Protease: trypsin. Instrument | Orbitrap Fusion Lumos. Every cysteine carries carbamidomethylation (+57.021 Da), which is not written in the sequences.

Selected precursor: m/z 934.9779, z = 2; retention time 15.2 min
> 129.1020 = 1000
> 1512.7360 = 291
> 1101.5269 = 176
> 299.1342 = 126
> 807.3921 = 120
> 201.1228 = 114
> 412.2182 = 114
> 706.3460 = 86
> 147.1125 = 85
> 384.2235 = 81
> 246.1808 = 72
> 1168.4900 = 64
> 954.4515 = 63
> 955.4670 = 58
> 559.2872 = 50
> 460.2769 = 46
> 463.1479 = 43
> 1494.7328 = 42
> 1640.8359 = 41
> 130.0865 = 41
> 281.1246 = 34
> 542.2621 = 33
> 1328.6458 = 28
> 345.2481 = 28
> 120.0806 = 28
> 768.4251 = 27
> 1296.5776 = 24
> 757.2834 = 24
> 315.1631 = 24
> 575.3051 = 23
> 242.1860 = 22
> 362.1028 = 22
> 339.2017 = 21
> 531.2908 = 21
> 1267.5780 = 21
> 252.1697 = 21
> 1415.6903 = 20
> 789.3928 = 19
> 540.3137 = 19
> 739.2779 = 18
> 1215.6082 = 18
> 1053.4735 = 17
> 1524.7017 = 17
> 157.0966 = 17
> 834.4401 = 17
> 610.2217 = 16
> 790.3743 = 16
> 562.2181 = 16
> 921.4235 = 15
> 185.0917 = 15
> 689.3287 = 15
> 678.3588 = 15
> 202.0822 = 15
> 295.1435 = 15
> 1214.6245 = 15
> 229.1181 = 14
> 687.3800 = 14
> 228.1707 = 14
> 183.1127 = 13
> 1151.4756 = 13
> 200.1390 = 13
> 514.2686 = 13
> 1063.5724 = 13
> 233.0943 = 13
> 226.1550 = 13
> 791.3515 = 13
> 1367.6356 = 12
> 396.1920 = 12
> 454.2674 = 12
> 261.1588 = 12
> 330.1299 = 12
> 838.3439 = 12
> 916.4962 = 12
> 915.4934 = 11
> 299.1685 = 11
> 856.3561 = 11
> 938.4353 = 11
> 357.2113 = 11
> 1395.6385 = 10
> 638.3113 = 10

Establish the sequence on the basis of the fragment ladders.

The precursor ion (m/z 934.9779, charge 2+) has a neutral mass of 1867.941 Da.

y series (read from the C-terminus; start 19.018, water plus a proton):
y1 147.1125: +128.0947 = K
y2 246.1808: +99.0683 = V
y3 345.2481: +99.0673 = V
y4 460.2769: +115.0288 = D
y5 575.3051: +115.0282 = D
y6 706.3460: +131.0409 = M
y7 807.3921: +101.0461 = T
y8 954.4515: +147.0594 = F
y9 1101.5269: +147.0754 = F
y10 1214.6245: +113.0976 = L/I
y12 1415.6903: +201.0658 = a gap that may be N + S (this step gives no order)
y13 1512.7360: +97.0457 = P
y14 1640.8359: +128.0999 = K
Interval from the last y ion to the full peptide (MH+): 228.11 = a gap that may be D + L/I, or E + V, or M + P (this step gives no order)

The b series is read from the N-terminus and starts from a proton (1.007):
b2 229.1181: +228.1108 = a gap that may be D + L/I, or E + V, or M + P (this step gives no order)
b3 357.2113: +128.0932 = K
b4 454.2674: +97.0561 = P
b(n) 768.4251: +314.1577 = a gap that may be K + W, or Q + W (this step gives no order)
b(n) 915.4934: +147.0683 = F
b(n) 1524.7017: +609.2083 = a stretch of undetermined residues
From the last b ion to the whole peptide (MH+, less water): 326.24 = a stretch of undetermined residues

What the steps support is {228.1108}KP{201.0658}LFFTMDDVVK; they leave the rest open. L is written for L/I.

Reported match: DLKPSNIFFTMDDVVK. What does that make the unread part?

228.1108 Da is DL, whose residues add up to 228.111.
201.0658 Da is SN, whose residues add up to 201.075.
The peptide's calculated mass is 1867.939 Da.

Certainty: 0.99
Peak identities: y1-H2O = 129.1020 | y13 = 1512.7360 | y9 = 1101.5269 | internal PSN = 299.1342 | y7 = 807.3921 | a2 = 201.1228 | internal PSNI = 412.2182 | y6 = 706.3460 | y1 = 147.1125 | y2 = 246.1808 | y8 = 954.4515 | internal PSNIF = 559.2872 | y4 = 460.2769 | internal TMDD = 463.1479 | y13-H2O = 1494.7328 | y14 = 1640.8359 | y1-NH3 = 130.0865 | internal PSN-H2O = 281.1246 | y9-H2O(2+) = 542.2621 | y11 = 1328.6458 | y3 = 345.2481 | Imm-F = 120.0806 | b7 = 768.4251 | y5 = 575.3051 | internal LK = 242.1860 | internal MDD = 362.1028 | b3-H2O = 339.2017 | y12 = 1415.6903 | b13 = 1524.7017 | internal PS-CO = 157.0966 | y7-NH3 = 790.3743 | internal PS = 185.0917 | internal SN = 202.0822 | internal FF = 295.1435 | y10 = 1214.6245 | b2 = 229.1181 | y2-H2O = 228.1707 | internal TM = 233.0943 | internal KP = 226.1550 | internal FFT = 396.1920 | b4 = 454.2674 | internal IF = 261.1588 | internal DDV = 330.1299 | b8 isotope = 916.4962 | b8 = 915.4934 | b3 = 357.2113 | b6-NH3 = 638.3113